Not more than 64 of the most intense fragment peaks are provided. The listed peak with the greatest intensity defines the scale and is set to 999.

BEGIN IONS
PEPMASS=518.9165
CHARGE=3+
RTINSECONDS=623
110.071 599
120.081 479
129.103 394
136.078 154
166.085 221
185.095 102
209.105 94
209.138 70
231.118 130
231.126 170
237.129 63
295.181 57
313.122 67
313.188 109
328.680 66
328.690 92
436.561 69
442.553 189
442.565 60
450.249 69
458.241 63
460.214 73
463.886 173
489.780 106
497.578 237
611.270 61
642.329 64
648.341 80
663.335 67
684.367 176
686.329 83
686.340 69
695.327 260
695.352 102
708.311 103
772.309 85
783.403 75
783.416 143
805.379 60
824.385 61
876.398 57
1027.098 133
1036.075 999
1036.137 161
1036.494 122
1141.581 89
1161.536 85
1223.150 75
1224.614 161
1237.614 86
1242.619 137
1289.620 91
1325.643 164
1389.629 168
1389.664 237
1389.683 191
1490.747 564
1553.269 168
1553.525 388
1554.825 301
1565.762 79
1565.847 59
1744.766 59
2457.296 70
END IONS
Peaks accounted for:
166.085,y1 +F
313.122,y2 +M(ox)
772.309,y6
185.095,b2 +SP
313.188,b3 +K
450.249,b4 +H
684.367,b6 +AY
783.416,b7 +V
1141.581,b10 +KDD
1242.619,b11 +T
1389.664,b12 +M(ox)
695.327,b12++
295.181,b3-H2O
1224.614,b11-H2O
1325.643,b12-CH4SO
686.329,b12-H2O++
497.578,precursor-CH4SO+++
110.071,Imm-H
120.081,Imm-F
136.078,Imm-Y
Likeliest peptide: SPKHAYVKDDTM(ox)F
Assignment confidence: almost certain, 99%
Formula: C69H103N17O22S; Precursor error: +5.9 ppm; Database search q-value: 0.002; Source protein: TNF receptor-associated factor 1 (TRAF1, Q13077); Location: 395-407; Order taken from the database: S1-P2, A5-Y6, K8-D10

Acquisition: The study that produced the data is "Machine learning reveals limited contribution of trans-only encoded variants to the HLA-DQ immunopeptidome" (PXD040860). Species sampled: Homo sapiens. Experimental condition: run type: fraction series; strain: IHW09063; material: HLA-homozygous B lymphoblastoid cells; medium: RPMI with 15% fetal bovine serum and sodium pyruvate; extract: HLA-DQ-bound peptides (SPVL3 antibody affinity eluate); fraction: RP-HPLC fraction 18. Sample preparation did not include digestion with a protease. MS used: TripleTOF 5600.